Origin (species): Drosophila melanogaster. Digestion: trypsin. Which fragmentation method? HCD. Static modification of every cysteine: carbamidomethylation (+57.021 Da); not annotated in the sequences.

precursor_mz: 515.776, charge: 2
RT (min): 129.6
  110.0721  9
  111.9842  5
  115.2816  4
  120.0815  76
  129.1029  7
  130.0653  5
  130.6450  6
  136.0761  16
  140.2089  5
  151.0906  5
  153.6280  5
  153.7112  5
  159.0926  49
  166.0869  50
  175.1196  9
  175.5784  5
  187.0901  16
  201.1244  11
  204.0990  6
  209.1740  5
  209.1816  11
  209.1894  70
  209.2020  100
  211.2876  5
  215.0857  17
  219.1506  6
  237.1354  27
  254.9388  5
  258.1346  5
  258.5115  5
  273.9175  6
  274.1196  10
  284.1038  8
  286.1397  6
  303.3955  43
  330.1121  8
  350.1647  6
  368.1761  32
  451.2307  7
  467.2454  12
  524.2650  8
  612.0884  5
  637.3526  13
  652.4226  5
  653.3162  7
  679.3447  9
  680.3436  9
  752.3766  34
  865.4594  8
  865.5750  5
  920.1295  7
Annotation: y1+ (166.0869); b2+ (237.1354); b3+ (368.1761); b4+ (467.2454); b5+ (524.2650); b6+ (637.3526); b7+ (752.3766); b8+ (865.4594); b3-H2O+ (350.1647); internal GID (286.1397); imm. H (110.0721); imm. F (120.0815)
Plausible peptides:
* VHMVGIDIF (0.99)
Formula: C48H75N11O12S
Bond coverage: 7 of 8